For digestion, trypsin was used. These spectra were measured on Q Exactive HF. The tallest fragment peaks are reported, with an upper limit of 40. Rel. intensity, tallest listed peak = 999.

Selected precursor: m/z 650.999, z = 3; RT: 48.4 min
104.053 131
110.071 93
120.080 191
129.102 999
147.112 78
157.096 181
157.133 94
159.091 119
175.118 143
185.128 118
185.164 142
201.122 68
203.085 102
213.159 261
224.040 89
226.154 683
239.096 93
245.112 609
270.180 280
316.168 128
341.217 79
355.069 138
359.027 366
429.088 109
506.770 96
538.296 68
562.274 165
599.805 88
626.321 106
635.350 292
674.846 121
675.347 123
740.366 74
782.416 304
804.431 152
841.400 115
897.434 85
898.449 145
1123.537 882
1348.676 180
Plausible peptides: {"GVLAMMPKPEDFPYTVR": 0.99}
Mods: none | Elemental formula: C89H139N21O24S2 | Matched intensity: 74% | Backbone bonds with an ion: 12 of 16 | Precursor neutral mass: 1949.975 Da | Order not shown by the fragments: G1-V2, P9-E10, Y14-V16
Interpreted peaks:
immonium M 104.053
immonium F 120.080
a2 129.102
b2 157.096
int LA-CO 157.133
y1 175.118
int LA 185.128
int VL-CO 185.164
int TV 201.122
int AM 203.085
int VL 213.159
int PK 226.154
b3 270.180
int LAM 316.168
b4 341.217
y4 538.296
y9++ 562.274
y10++ 626.321
y5 635.350
y11++ 674.846
y11++ M+1 675.347
y12++ 740.366
y6 782.416
y14++ 841.400
y7 897.434
y9 1123.537
y11 1348.676